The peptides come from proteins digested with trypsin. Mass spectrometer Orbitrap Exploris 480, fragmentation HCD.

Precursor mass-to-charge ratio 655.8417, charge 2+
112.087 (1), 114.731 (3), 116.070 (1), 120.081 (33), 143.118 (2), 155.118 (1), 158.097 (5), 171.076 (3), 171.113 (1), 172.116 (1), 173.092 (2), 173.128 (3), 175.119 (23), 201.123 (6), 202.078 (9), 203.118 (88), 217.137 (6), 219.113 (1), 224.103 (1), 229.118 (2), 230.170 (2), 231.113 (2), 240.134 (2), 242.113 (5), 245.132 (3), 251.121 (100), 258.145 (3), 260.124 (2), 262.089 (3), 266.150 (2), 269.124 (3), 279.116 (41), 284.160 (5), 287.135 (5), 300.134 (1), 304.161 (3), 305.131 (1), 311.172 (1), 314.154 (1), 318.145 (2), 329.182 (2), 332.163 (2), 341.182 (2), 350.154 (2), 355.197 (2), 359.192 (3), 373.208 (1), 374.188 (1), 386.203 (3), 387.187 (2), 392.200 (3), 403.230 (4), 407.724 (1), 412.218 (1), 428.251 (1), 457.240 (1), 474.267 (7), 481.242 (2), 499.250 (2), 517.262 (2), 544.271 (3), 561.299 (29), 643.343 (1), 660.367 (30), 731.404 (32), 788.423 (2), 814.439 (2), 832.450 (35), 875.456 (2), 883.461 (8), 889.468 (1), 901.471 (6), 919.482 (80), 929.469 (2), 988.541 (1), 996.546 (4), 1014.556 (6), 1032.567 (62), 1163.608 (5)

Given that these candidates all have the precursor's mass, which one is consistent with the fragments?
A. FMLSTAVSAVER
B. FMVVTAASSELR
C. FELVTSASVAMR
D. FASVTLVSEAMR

A; FMLSTAVSAVER.

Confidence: 0.99
Assignments: 251.12 a2, 919.48 y9, 1032.57 y10, 279.12 b2, 832.45 y8, 120.08 imm F, 731.40 y7, 660.37 y6, 561.30 y5, 175.12 y1, 474.27 y4, 217.14 internal ML-CO, 1014.56 y10-H2O, 901.47 y9-H2O, 201.12 internal LS, 1163.61 y11, 242.11 internal STA-H2O, 287.14 y2-NH3, 403.23 y3, 258.15 internal AVS, 304.16 y2, 386.20 y3-NH3, 245.13 internal ML, 392.20 b3, 173.13 internal LS-CO, 359.19 internal STAV, 544.27 y5-NH3, 260.12 internal STA, 173.09 internal TA, 240.13 internal AVS-H2O, 332.16 internal MLS, 229.12 internal VE, 814.44 y8-H2O, 329.18 internal AVSA, 143.12 internal AV-CO, 387.19 internal SAVE, 314.15 internal MLS-H2O, 407.72 y8-H2O(2+), 457.24 y4-NH3, 112.09 imm R-NH3, 643.34 y6-NH3, 374.19 b3-H2O, 171.11 internal AV, 373.21 internal LSTA